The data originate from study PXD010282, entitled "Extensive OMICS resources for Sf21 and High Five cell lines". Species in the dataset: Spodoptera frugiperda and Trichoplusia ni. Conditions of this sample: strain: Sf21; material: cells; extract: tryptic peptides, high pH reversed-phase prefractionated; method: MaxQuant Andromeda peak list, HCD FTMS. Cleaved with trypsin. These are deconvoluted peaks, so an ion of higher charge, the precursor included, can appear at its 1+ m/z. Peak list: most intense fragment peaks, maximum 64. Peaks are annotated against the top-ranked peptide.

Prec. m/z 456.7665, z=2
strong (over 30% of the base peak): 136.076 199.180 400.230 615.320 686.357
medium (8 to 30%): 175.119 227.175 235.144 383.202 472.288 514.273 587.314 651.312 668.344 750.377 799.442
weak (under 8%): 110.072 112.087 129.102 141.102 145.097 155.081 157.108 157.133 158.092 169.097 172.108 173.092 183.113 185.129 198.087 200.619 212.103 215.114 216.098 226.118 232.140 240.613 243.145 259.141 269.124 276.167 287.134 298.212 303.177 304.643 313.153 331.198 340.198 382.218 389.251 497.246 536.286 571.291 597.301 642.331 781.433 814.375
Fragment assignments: 175.12 = y1; 232.14 = y2; 303.18 = y3; 400.23 = y4; 200.62 = y4++; 514.27 = y5; 615.32 = y6; 686.36 = y7; 799.44 = y8; 227.18 = b2; 298.21 = b3; 157.11 = y1-H2O; 158.09 = y1-NH3; 215.11 = y2-NH3; 382.22 = y4-H2O; 383.20 = y4-NH3; 497.25 = y5-NH3; 668.34 = y7-H2O; 781.43 = y8-H2O; 199.18 = a2; 141.10 = PA-CO internal; 145.10 = AT-CO internal; 155.08 = AT-H2O internal; 157.13 = LA-CO internal; 169.10 = PA internal; 173.09 = AT internal; 185.13 = LA internal; 198.09 = TN-H2O internal; 212.10 = NP internal; 216.10 = TN internal; 226.12 = PAG internal; 269.12 = ATN-H2O internal; 287.13 = ATN internal; 313.15 = TNP internal; 112.09 = Imm-R-NH3
Putative peptide: LLATNPAGR
P(correct): 0.99
Modifications: none
Calculated monoisotopic mass: 911.5189 Da
Intensity explained: 71%
Bonds covered: 8 of 8
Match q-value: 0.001
Observed mass: 911.518 Da